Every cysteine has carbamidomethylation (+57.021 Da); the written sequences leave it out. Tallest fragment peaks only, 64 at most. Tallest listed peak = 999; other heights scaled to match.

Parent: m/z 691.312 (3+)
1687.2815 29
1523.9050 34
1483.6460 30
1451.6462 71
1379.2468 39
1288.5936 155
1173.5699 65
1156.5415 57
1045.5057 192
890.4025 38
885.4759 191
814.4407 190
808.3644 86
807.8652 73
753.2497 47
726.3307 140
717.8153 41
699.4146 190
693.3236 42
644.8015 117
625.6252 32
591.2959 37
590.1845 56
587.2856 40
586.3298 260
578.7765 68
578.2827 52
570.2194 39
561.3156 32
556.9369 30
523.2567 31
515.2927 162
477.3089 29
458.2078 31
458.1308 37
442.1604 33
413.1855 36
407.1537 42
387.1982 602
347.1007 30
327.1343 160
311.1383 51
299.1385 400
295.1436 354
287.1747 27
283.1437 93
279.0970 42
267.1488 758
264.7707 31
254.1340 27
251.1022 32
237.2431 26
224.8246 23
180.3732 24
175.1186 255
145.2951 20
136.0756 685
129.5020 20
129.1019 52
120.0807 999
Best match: FFYYYDQCADIAKPDR, 99%
Molecular formula: C96H130N22O28S
Explained intensity: 89%
Backbone bonds with an ion: 13 of 15
Neutral mass: 2070.914 Da
Interpreted peaks:
120.0807: imm F
136.0756: imm Y
175.1186: y1
251.1022: internal YD-CO
267.1488: a2
279.0970: internal YD
283.1437: internal FY-CO
295.1436: b2
299.1385: internal YY-CO
311.1383: internal FY
327.1343: internal YY
347.1007: internal CAD
387.1982: y3
407.1537: internal YDQ
442.1604: internal YYD
458.2078: b3
515.2927: y4
523.2567: y9²⁺
570.2194: internal YYDQ
578.2827: y10-H2O²⁺
578.7765: y10-NH3²⁺
586.3298: y5
587.2856: y10²⁺
644.8015: y11²⁺
699.4146: y6
717.8153: y12-NH3²⁺
726.3307: y12²⁺
807.8652: y13²⁺
808.3644: y13²⁺ isotope
814.4407: y7
885.4759: y8
1045.5057: y9
1156.5415: y10-NH3
1173.5699: y10
1288.5936: y11
1451.6462: y12

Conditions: The proteins were cleaved with trypsin. Acquisition was done on Orbitrap Fusion.